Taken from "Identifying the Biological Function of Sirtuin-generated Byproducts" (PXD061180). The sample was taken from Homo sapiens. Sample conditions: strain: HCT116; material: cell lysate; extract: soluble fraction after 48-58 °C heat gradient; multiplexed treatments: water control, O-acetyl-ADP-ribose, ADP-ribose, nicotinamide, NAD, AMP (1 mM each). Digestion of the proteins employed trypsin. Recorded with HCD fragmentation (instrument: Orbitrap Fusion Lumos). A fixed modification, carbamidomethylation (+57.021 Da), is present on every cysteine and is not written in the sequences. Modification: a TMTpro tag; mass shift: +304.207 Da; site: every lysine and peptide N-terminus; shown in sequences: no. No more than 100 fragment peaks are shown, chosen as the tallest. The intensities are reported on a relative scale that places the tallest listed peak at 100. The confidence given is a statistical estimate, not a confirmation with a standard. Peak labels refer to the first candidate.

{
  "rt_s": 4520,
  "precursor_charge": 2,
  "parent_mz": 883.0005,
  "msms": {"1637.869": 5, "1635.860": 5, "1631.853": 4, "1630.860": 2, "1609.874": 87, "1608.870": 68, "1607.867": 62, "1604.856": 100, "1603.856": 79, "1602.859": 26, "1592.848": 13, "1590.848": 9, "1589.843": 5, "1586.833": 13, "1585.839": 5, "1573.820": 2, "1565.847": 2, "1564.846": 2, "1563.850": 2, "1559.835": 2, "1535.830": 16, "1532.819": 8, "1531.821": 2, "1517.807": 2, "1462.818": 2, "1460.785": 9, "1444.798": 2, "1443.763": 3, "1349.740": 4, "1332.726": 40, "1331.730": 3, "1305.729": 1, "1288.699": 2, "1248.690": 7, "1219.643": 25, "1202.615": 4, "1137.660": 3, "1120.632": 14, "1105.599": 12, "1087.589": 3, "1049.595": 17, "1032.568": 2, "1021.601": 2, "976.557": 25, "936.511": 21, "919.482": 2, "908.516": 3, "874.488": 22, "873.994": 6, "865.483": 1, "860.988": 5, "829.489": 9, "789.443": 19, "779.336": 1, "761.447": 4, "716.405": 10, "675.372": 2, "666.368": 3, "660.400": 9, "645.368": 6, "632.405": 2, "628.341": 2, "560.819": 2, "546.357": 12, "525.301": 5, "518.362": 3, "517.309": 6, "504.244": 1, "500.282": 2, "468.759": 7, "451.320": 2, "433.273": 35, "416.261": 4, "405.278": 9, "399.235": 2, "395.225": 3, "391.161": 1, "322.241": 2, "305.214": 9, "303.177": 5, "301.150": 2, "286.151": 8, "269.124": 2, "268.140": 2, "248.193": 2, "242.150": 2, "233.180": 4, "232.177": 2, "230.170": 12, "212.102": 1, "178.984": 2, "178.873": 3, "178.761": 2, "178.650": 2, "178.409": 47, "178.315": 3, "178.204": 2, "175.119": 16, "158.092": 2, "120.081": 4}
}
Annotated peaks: 120.08 (F immonium); 158.09 (y1-NH3); 175.12 (y1); 286.15 (y2-NH3); 301.15 (int AQT); 303.18 (y2); 305.21 (cleaved tag); 391.16 (int NEF); 399.24 (y3-NH3); 405.28 (a1); 416.26 (y3); 433.27 (b1); 500.28 (y4-NH3); 504.24 (int LNEF); 517.31 (y4); 518.36 (a2); 546.36 (b2); 628.34 (y5-NH3); 632.41 (a3); 645.37 (y5); 660.40 (b3); 716.41 (y6); 761.45 (a4); 789.44 (b4); 829.49 (y7); 873.99 (p-H2O 2+); 874.49 (p-NH3 2+); 908.52 (a5); 919.48 (b5-NH3); 936.51 (b5); 976.56 (y8); 1021.60 (a6); 1032.57 (b6-NH3); 1049.60 (b6); 1087.59 (y9-H2O); 1105.60 (y9); 1120.63 (b7); 1202.62 (y10-NH3); 1219.64 (y10); 1248.69 (b8); 1331.73 (b9-H2O); 1332.73 (y11); 1349.74 (b9); 1462.82 (b10)
Proposed sequence: QLNEFLAQTLQR [0.99]
Modified residues: only the fixed ones
Molecular formula: C72[13C]7H130N20[15N]2O23
Monoisotopic mass: 1763.9855 Da
Precursor mass error: +0.6 ppm
Explained intensity: 37%
Species: Homo sapiens
Neutral mass: 1763.986 Da
Order not fixed by the main ion series: none